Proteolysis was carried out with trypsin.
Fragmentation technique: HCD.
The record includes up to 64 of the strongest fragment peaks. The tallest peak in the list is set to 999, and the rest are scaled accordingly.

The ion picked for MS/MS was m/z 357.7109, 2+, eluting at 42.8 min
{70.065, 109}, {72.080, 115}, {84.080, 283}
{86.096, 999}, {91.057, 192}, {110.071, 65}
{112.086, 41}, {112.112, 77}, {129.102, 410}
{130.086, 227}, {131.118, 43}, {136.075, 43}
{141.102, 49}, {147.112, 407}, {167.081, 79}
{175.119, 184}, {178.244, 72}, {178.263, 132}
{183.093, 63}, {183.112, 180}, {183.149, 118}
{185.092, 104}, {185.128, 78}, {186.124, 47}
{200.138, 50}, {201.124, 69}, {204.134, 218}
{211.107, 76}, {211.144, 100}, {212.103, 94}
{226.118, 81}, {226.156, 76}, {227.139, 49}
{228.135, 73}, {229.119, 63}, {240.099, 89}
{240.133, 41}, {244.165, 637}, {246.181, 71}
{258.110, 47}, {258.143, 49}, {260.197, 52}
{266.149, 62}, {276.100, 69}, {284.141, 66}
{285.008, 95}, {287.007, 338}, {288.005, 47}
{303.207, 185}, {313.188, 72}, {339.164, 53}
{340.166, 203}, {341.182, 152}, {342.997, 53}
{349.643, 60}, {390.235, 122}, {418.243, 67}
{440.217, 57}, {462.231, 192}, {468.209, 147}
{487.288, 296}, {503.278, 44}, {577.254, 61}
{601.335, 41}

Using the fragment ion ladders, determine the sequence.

From precursor m/z 357.7109 and charge 2+, the neutral mass comes to 713.407 Da.

y series, reading in from the C-terminus, initial value water plus a proton (19.018):
y1 147.112: +128.094 = K
y2 204.134: +57.022 = G
y3 303.207: +99.073 = V
y4 390.235: +87.028 = S
y5 487.288: +97.053 = P
y6 601.335: +114.047 = N
The gap from the last y ion to the whole peptide (MH+) is 113.08, which corresponds to L/I

With a calculated mass of 713.407 Da, INPSVGK is the matched peptide. Telling L from I takes more than these masses.

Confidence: very strong
Identified fragments:
  70.065 Imm-P
  72.080 Imm-V
  84.080 Imm-K-NH3
  86.096 Imm-L/I
  129.102 y1-H2O
  130.086 y1-NH3
  147.112 y1
  186.124 y2-H2O
  200.138 a2
  204.134 y2
  211.107 b2-NH3
  228.135 b2
  303.207 y3
  341.182 PSVG internal
  390.235 y4
  487.288 y5
  601.335 y6